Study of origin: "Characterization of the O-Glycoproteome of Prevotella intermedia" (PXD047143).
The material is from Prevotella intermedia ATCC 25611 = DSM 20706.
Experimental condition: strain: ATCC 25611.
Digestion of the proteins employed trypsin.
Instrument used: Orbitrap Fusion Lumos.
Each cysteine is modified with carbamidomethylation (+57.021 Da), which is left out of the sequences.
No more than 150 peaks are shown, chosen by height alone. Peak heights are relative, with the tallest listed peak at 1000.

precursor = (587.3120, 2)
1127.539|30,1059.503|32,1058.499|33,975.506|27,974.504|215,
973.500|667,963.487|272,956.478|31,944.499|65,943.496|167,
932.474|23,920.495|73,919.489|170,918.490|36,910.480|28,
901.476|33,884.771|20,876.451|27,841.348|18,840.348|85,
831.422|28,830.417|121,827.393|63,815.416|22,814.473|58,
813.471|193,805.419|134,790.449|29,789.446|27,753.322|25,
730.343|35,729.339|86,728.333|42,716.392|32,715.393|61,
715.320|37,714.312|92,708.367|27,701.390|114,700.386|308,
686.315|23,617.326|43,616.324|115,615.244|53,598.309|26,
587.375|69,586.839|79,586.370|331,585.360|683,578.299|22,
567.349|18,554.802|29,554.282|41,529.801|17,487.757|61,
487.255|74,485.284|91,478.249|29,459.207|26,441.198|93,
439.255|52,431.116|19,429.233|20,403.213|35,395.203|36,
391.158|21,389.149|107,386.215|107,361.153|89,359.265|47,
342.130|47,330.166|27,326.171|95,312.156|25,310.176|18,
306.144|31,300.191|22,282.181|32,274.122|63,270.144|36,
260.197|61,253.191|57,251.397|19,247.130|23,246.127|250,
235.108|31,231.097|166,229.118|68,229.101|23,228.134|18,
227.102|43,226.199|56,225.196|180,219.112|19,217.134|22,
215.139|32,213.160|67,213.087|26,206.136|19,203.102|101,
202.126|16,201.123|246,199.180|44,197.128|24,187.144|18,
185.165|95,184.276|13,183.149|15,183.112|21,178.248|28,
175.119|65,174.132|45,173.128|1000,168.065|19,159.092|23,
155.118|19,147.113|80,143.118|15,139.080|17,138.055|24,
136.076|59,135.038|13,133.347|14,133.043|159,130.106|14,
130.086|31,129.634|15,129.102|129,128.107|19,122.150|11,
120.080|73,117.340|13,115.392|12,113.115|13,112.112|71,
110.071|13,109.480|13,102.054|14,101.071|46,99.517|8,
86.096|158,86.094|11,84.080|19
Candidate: TVCIDPEVIK
ID confidence: confident
Close rivals: none in contention
Precursor mass error: -1.4 ppm
Share of listed intensity explained: 54%
Cleavages seen: 8 of 9
Observed mass: 1172.609 Da
Ions assigned:
ion	m/z
imm. K-NH3	84.080
imm. L/I	86.096
imm. E	102.054
y1-H2O	129.102
y1-NH3	130.086
y1-H2O isotope	130.106
imm. C(cam)	133.043
y1	147.113
a2	173.128
a2 isotope	174.132
b2-H2O	183.112
int. VI-CO	185.165
b2	201.123
b2 isotope	202.126
int. DP	213.087
int. VI	213.160
int. PE	227.102
int. ID	229.118
int. CI-CO	246.127
int. CI-CO isotope	247.130
y2	260.197
int. CI	274.122
int. IDP	326.171
int. DPE	342.130
y3	359.265
b3	361.153
int. CID	389.149
int. PEVI	439.255
int. DPEV	441.198
y8-H2O^2	478.249
y8^2	487.255
y8^2 isotope	487.757
y5-H2O	567.349
y5	585.360
b6	686.315
y6	700.386
y6 isotope	701.390
y7	813.471
y7 isotope	814.473
y8-NH3	956.478
y8	973.500
y8 isotope	974.504
y8 2nd isotope	975.506
Probable co-eluting peptide: TELDVMVGPGR/2 at m/z 587.30, with y1 175.119, b2 231.097, y4 386.215, b4 459.207, y5 485.284, y6 616.324, y7 715.393, y8 830.417, y9 943.496